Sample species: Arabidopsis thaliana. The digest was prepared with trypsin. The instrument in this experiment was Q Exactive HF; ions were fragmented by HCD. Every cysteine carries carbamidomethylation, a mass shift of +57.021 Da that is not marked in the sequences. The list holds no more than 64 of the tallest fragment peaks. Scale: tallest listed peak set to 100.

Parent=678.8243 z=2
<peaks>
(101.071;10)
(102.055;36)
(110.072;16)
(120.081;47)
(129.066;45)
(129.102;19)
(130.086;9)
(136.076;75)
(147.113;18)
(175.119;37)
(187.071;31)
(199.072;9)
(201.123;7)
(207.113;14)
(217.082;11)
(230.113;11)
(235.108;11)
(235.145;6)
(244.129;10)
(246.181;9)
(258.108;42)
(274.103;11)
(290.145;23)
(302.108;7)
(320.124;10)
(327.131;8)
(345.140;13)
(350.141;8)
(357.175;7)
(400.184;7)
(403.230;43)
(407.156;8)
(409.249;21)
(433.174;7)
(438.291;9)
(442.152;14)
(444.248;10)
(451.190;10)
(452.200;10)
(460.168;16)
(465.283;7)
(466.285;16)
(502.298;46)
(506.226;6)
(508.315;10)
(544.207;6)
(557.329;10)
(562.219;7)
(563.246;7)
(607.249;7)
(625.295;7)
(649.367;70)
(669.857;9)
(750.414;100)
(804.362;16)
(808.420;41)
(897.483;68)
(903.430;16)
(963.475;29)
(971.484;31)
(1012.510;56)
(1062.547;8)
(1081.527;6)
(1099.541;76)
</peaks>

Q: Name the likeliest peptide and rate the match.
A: AGESDFTFVLDR
Posterior probability: 99%

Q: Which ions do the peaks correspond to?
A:
y1	175.119
y2	290.145
y3	403.230
y4	502.298
y5	649.367
y6	750.414
y7	897.483
y8	1012.510
y9	1099.541
b2	129.066
b3	258.108
b4	345.140
b5	460.168
y9-H2O	1081.527
b4-H2O	327.131
b5-H2O	442.152
a2	101.071
a3	230.113
internal-GE	187.071
internal-ES-H2O	199.072
internal-ES	217.082
internal-GES	274.103
imm(E)	102.055
imm(F)	120.081

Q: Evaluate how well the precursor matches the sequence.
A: The calculated value is m/z 678.8251, and the resulting error is -1.3 ppm.

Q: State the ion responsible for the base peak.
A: Identity of m/z 750.414: y6 - the last 6 residues (TFVLDR), charge 1+.

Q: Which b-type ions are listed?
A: b2, b3, b4 and b5.

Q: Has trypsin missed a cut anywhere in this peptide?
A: Missed sites: 0.